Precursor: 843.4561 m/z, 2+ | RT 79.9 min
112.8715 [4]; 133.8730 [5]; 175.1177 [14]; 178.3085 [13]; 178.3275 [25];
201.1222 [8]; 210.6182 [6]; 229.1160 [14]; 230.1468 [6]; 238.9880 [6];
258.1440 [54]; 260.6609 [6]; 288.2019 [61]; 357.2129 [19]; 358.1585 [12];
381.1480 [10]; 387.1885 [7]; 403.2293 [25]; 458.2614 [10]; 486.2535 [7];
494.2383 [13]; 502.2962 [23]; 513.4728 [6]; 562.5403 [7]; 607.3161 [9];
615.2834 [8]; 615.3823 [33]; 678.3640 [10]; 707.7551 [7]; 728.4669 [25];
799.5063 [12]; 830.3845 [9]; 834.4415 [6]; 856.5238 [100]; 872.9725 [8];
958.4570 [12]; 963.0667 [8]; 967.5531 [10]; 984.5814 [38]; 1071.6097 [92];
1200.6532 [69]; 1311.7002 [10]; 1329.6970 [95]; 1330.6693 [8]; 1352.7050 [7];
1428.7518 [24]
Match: SGIVEESQGALIVDLR (confidence 0.99)
Modified residues: none; Molecular formula: C72H124N20O26; Monoisotopic mass: 1684.8996 Da; Share of listed intensity explained: 81%; Order not shown by the fragments: S1-I3
Annotated peaks:
- y1, 175.1177
- int(VE-CO), 201.1222
- int(VE), 229.1160
- a3, 230.1468
- b3, 258.1440
- y2, 288.2019
- b4, 357.2129
- int(VEE), 358.1585
- y3, 403.2293
- a5, 458.2614
- b5, 486.2535
- y4, 502.2962
- y5, 615.3823
- y6, 728.4669
- y7, 799.5063
- b8, 830.3845
- precursor-H2O++, 834.4415
- y8, 856.5238
- y9-NH3, 967.5531
- y9, 984.5814
- y10, 1071.6097
- y11, 1200.6532
- y12-H2O, 1311.7002
- y12, 1329.6970
- y13, 1428.7518

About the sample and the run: The study's record names Yarrowia lipolytica and Rhodotorula toruloides. Recorded for this sample: strain: IFO0880; material: cells; method: label-free data-dependent acquisition, Orbitrap Fusion Lumos. The proteins were cleaved with trypsin. The spectra were recorded with HCD fragmentation.